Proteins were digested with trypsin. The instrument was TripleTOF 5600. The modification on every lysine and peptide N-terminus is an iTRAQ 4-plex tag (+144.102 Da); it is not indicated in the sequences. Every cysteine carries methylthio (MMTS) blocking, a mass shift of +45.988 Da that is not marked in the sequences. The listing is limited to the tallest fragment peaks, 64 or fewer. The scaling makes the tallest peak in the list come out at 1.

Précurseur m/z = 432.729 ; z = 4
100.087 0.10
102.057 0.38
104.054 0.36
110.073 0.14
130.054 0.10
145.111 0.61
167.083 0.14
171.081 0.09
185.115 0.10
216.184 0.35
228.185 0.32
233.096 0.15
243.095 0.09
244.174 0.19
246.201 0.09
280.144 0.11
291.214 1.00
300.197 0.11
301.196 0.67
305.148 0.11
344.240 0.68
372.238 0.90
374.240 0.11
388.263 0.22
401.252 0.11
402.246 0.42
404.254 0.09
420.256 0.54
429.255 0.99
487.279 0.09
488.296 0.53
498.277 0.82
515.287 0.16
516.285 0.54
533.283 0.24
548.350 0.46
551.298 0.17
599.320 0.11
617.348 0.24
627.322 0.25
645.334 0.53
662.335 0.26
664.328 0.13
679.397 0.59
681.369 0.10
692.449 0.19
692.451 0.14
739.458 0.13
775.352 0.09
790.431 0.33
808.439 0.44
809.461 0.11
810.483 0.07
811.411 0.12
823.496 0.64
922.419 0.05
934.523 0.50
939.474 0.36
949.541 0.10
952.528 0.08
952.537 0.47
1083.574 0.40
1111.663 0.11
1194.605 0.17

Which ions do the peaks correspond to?
y1+ = 291.21; y2+ = 420.26; y3+ = 692.45; y4+ = 823.50; y5+ = 952.54; y6+ = 1083.57; b1+ = 244.17; b2+ = 301.20; b3+ = 372.24; b4+ = 429.26; b5+ = 516.29; b6+ = 645.33; y2-H2O+ = 402.25; y5-H2O+ = 934.52; y6-H2O++ = 533.28; y7-H2O+ = 1194.61; b5-H2O+ = 498.28; b6-H2O+ = 627.32; a1+ = 216.18; a3+ = 344.24; a5+ = 488.30; MEMK internal = 664.33; immonium M = 104.05

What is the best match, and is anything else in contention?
{"VGAGSEMEMKEK": "confident, 99%"}

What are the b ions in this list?
b1, b2, b3, b4, b5 and b6.